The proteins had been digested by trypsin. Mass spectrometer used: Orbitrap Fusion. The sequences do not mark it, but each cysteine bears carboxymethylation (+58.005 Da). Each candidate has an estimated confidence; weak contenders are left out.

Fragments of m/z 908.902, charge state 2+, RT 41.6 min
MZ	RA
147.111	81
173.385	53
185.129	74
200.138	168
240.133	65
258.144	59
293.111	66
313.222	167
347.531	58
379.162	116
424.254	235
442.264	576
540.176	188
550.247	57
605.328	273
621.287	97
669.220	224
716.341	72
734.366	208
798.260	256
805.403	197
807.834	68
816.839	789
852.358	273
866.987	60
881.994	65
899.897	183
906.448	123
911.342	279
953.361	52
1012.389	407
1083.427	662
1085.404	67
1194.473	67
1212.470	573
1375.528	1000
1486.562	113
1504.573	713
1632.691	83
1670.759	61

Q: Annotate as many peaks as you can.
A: {"y1": 147.111, "b2": 185.129, "y2-H2O": 200.138, "int. KE-H2O": 240.133, "int. KE": 258.144, "int. EY": 293.111, "b3": 313.222, "y3": 379.162, "b4-H2O": 424.254, "b4": 442.264, "y4": 540.176, "int. KEYE": 550.247, "b5": 605.328, "y5": 669.220, "b6": 734.366, "y6": 798.260, "b7": 805.403, "y13-H2O 2+": 807.834, "y13 2+": 816.839, "y14 2+": 852.358, "parent-H2O 2+": 899.897, "b8": 906.448, "y7": 911.342, "y8": 1012.389, "y9": 1083.427, "y10": 1212.470, "y11": 1375.528, "y12-H2O": 1486.562, "y12": 1504.573}

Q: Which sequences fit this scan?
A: LAKEYEATLEECCAK [99%]

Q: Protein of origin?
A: Albumin (ALB, P02769, Bos taurus), residues 372 to 386.

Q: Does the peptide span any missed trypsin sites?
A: 1, on the C-terminal side of K3.